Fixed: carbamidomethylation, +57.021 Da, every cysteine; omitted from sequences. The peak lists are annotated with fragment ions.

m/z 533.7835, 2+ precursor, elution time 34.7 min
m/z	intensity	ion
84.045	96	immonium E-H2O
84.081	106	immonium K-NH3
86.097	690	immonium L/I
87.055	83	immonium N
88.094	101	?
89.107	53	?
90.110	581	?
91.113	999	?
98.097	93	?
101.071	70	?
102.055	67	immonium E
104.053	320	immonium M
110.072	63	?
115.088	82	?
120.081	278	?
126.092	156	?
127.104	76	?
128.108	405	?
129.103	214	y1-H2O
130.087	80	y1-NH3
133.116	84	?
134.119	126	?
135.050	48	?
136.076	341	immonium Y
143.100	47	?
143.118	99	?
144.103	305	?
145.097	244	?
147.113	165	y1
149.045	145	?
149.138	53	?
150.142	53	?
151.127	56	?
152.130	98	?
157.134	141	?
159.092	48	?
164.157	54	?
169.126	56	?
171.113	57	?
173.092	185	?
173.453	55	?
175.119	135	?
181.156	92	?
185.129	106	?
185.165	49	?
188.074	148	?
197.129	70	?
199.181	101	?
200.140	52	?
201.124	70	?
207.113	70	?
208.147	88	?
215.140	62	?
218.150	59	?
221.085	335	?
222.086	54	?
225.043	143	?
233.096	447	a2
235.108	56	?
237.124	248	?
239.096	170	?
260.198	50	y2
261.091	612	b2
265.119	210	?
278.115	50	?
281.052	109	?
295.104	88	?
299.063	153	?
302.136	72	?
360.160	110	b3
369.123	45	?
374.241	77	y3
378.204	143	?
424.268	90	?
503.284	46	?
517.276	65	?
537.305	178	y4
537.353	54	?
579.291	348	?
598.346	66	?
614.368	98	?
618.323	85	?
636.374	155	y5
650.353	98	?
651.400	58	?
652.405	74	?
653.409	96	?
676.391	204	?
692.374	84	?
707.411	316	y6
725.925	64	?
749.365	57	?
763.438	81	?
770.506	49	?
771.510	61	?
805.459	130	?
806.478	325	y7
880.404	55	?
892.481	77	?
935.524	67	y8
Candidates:
1) MEVAVYNIK	99%
Chemical formula: C48H79N11O14S | Monoisotopic mass: 1065.5529 Da | Precursor error: -0.4 ppm | Explained intensity: 31% | Backbone bonds with an ion: 8 of 8 | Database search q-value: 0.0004 | Residues whose order the peaks leave open: none

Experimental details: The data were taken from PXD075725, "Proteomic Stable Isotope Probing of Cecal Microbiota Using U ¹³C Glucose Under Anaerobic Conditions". Sample conditions: organism: mouse cecal microbiota; treatment: 100% U-13C glucose labelling; medium: deoxygenated M9 medium with 0.3 g/L sodium thioglycolate; setting: anaerobic incubation. Digested with trypsin. Spectra were recorded on Orbitrap Fusion Lumos using HCD fragmentation.